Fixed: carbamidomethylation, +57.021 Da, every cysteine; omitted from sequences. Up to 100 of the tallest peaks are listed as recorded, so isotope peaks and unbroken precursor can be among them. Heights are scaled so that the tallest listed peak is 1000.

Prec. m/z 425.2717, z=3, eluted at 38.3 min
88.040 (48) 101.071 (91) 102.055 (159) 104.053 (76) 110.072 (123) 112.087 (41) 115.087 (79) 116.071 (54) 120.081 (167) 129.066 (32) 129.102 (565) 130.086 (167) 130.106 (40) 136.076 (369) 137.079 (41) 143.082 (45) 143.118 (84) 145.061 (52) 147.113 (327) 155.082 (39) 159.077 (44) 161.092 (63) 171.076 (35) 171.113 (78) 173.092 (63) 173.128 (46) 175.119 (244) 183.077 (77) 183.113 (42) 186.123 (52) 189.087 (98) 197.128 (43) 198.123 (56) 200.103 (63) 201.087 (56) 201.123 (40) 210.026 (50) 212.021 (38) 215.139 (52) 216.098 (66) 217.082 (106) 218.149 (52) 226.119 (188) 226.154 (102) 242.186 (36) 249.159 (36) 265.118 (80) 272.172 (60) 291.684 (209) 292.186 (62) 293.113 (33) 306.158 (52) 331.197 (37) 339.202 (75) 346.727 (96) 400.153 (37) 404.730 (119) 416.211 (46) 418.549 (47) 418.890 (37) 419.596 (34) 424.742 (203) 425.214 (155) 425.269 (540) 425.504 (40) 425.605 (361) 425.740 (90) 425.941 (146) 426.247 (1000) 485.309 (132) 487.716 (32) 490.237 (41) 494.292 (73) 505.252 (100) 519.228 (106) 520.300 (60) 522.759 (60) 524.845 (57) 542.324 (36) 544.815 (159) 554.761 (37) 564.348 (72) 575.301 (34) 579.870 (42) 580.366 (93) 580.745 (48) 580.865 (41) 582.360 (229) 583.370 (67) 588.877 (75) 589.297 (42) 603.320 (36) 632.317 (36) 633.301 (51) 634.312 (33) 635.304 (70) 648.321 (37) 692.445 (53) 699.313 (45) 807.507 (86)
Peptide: PQLKPKPPVAAK - 0.99
Formula: C60H104N16O14; Monoisotopic mass: 1272.7918 Da; Precursor mass error: +1.2 ppm; Share of listed intensity explained: 39%; Bond coverage: 9 of 11; Source protein: HCLS1-binding protein 3 (HS1BP3, Q53T59); Measured neutral mass: 1272.793 Da
Interpreted peaks: 147.113 y1 +K, 218.149 y2 +A, 485.309 y5 +PVA, 582.360 y6 +P, 291.684 y6++, 807.507 y8 +PK, 524.845 y10++ +LK, 588.877 y11++ +Q, 226.119 b2 +PQ, 339.202 b3 +L, 564.348 b5 +KP, 692.445 b6 +K, 346.727 b6++, 129.102 y1-H2O, 130.086 y1-NH3, 201.123 y2-NH3, 580.366 y11-NH3++, 198.123 a2, 419.596 prec-NH3+++, 425.269 prec+++, 101.071 imm. Q, 130.106 y1-H2O iso1, 292.186 y6++ iso1, 425.605 prec+++ iso1, 425.941 prec+++ iso2, 580.865 y11-NH3++ iso1

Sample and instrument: Organism(s): Homo sapiens. Sample conditions: material: glioblastoma cell line cells. Spectra were acquired by HCD fragmentation.